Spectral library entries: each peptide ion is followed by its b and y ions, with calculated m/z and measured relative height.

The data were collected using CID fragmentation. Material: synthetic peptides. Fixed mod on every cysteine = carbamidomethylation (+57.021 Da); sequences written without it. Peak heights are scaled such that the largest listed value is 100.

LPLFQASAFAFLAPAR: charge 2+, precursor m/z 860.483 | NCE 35
324.228; 7 "b3"
343.209; 43 "y3"
414.246; 47 "y4"
471.297; 12 "b4"
527.330; 24 "y5"
599.355; 20 "b5"
625.338; 4 "y12++"
670.392; 23 "b6"
674.398; 49 "y6"
698.872; 2 "y13++"
745.436; 47 "y7"
757.424; 6 "b7"
803.941; 30 "y15++"
828.461; 17 "b8"
892.504; 74 "y8"
963.541; 42 "y9"
975.530; 11 "b9"
1046.567; 14 "b10"
1050.573; 90 "y10"
1121.610; 100 "y11"
1193.635; 18 "b11"
1249.669; 64 "y12"
1306.719; 23 "b12"
1377.757; 23 "b13"
1396.737; 34 "y13"
1509.821; 12 "y14"
1545.846; 1 "b15"

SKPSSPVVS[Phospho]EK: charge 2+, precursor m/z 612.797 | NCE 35
216.134; 36 "b2"
244.129; 2 "b5++"
276.155; 2 "y2"
313.187; 3 "b3"
400.219; 2 "b4"
443.154; 7 "y3"
456.707; 30 "y8++"
487.251; 7 "b5"
505.234; 21 "y9++"
539.744; 2 "b10++"
542.222; 4 "y4"
569.281; 5 "y10++"
584.304; 4 "b6"
641.291; 2 "y5"
683.372; 3 "b7"
738.343; 9 "y6"
782.441; 8 "b8"
825.375; 4 "y7"
912.407; 32 "y8"
949.439; 1 "b9"
1009.460; 100 "y9"
1078.482; 2 "b10"

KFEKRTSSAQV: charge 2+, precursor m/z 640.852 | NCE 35
276.171; 11 "b2"
404.214; 10 "y4"
405.213; 8 "b3"
439.248; 8 "b7++"
503.270; 2 "y9++"
518.283; 5 "b9++"
576.804; 100 "y10++"
582.312; 87 "b10++"
592.294; 27 "y6"
748.395; 11 "y7"
790.457; 7 "b6"
876.490; 51 "y8"
877.489; 12 "b7"
964.521; 5 "b8"
1005.532; 10 "y9"
1035.558; 17 "b9"
1152.601; 7 "y10"

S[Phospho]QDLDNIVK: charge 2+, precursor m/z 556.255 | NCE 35
246.181; 49 "y2"
296.064; 27 "b2"
359.265; 15 "y3"
408.727; 10 "y7++"
411.091; 24 "b3"
473.308; 78 "y4"
524.175; 67 "b4"
588.335; 100 "y5"
639.202; 13 "b5"
701.419; 48 "y6"
753.245; 5 "b6"
816.446; 59 "y7"
866.329; 21 "b7"
965.398; 32 "b8"

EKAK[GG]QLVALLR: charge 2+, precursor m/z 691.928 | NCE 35
258.145; 4 "b2"
288.203; 26 "y2"
329.182; 9 "b3"
342.742; 3 "y6++"
401.287; 31 "y3"
406.735; 1 "b6++"
456.269; 3 "b7++"
472.324; 100 "y4"
491.788; 2 "b8++"
527.840; 23 "y8++"
548.330; 2 "b9++"
563.359; 24 "y9++"
571.393; 67 "y5"
604.872; 3 "b10++"
627.406; 72 "y10++"
684.477; 60 "y6"
699.378; 3 "b5"
812.462; 80 "b6"
911.531; 23 "b7"
982.568; 9 "b8"
1054.673; 36 "y8"
1095.652; 10 "b9"
1125.710; 58 "y9"
1208.736; 16 "b10"
1253.805; 1 "y10"

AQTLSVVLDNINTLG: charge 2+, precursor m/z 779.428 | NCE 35
290.171; 2 "y3"
301.151; 5 "b3"
404.214; 13 "y4"
414.235; 7 "b4"
501.267; 6 "b5"
517.298; 5 "y5"
600.335; 29 "b6"
631.341; 17 "y6"
699.404; 38 "b7"
746.368; 56 "y7"
812.488; 43 "b8"
859.452; 100 "y8"
927.515; 31 "b9"
958.520; 71 "y9"
1041.557; 8 "b10"
1057.589; 10 "y10"
1144.621; 14 "y11"
1154.642; 23 "b11"
1257.705; 3 "y12"
1268.684; 8 "b12"
1369.732; 16 "b13"

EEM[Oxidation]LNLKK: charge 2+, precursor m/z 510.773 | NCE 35
381.731; 2 "y6++"
388.292; 4 "y3"
437.721; 5 "b7++"
446.252; 2 "y7++"
502.335; 100 "y4"
615.419; 2 "y5"
762.454; 2 "y6"